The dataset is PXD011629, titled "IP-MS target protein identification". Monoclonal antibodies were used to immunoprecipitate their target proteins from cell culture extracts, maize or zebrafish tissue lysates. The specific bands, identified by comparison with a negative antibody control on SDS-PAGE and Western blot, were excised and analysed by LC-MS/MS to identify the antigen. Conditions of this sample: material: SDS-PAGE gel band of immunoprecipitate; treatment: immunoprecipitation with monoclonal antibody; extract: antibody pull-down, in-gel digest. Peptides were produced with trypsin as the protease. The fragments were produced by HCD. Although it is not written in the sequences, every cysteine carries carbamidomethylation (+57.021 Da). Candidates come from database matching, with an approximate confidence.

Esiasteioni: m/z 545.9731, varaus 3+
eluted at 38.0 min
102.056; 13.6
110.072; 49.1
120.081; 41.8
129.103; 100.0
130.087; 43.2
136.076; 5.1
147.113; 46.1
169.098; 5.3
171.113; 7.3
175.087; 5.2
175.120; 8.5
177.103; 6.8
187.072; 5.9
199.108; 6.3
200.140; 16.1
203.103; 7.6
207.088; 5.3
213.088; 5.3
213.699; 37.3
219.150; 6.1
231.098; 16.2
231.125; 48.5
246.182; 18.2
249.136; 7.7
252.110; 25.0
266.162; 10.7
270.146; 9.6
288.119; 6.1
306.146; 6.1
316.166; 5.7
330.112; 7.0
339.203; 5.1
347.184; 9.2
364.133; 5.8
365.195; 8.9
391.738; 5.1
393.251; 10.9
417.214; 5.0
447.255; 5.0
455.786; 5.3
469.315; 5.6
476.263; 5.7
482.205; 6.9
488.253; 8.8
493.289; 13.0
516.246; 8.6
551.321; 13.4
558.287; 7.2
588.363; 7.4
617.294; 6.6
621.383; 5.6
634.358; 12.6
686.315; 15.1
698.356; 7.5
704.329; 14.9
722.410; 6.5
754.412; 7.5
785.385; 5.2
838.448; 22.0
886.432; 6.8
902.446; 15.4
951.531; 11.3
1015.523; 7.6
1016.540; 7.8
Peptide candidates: {"KHNLKLGFM[+15.9949]SAFVK": 0.99}
Modified residues: oxidation on M9
Theoretical neutral mass: 1634.8967 Da
Cleavages seen: 10 of 13
Protein match: Dihydrolipoyllysine-residue succinyltransferase component of 2-oxoglutarate dehydrogenase complex, mitochondrial (DLST, P36957)
Location: 273-286
Residues whose order the peaks leave open: N3-L4, G7-F8, S10-A11
Assigned peaks: 129.10 (y1-H2O), 110.07 (imm H), 147.11 (y1), 130.09 (y1-NH3), 120.08 (imm F), 838.45 (y8-CH4SO), 246.18 (y2), 902.45 (y8), 551.32 (y5), 493.29 (b4), 634.36 (y6-CH4SO), 951.53 (y9-CH4SO), 393.25 (y3), 266.16 (b2), 365.20 (internal HNL), 249.14 (b2-NH3), 1015.52 (y9), 754.41 (y13++), 698.36 (y6), 722.41 (y13-CH4SO++), 306.15 (internal SAF), 476.26 (b4-NH3), 469.32 (internal NLKL), 621.38 (b5)